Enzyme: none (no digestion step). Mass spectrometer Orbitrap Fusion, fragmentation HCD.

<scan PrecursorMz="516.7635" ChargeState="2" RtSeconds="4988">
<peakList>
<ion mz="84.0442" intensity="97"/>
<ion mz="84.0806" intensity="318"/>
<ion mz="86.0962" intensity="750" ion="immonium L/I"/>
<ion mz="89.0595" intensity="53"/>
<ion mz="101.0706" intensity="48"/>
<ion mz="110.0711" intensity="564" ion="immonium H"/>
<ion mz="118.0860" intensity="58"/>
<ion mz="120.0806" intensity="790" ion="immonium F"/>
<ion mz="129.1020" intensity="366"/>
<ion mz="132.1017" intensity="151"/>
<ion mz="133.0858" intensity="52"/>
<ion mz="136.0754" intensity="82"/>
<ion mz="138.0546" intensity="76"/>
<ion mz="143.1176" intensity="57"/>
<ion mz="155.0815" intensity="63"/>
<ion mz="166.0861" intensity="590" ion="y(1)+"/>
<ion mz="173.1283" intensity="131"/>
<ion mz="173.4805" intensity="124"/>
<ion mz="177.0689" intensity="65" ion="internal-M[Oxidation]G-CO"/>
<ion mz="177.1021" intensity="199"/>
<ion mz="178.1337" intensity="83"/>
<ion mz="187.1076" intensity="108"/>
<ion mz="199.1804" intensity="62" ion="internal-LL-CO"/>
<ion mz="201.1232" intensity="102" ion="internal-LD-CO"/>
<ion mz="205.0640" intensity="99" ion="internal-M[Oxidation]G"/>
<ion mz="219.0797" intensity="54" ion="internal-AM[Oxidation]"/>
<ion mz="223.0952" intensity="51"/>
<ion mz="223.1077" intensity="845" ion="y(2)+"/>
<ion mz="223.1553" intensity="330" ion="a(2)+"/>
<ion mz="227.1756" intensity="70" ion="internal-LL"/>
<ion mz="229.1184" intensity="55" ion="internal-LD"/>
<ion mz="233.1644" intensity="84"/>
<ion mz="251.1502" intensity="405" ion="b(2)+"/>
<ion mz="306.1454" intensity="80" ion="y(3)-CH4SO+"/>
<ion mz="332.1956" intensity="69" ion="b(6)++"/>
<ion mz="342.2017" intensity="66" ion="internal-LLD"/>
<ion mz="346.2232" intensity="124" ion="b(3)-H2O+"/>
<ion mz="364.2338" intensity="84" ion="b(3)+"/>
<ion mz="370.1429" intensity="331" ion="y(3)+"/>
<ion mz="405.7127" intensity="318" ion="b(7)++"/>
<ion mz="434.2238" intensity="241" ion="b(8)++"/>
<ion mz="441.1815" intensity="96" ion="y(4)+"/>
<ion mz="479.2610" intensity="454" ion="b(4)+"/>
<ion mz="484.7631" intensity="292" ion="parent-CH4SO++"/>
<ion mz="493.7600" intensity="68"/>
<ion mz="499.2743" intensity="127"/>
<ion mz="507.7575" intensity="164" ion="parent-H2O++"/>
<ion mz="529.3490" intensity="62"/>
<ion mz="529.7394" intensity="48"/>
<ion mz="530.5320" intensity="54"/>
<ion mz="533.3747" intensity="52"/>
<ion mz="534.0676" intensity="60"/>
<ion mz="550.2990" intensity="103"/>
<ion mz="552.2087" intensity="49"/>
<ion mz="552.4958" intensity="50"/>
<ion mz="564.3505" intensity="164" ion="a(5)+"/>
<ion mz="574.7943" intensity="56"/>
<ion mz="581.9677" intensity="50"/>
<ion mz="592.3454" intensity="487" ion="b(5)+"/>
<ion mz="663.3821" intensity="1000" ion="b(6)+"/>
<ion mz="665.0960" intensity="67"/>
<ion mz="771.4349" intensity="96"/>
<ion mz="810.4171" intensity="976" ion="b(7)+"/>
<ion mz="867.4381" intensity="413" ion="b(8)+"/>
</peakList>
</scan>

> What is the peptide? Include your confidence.
HLLDIAM[Oxidation]GF (99%)

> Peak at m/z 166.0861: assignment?
At m/z 166.0861: y(1)+, corresponding to the last residue (F), charge 1+.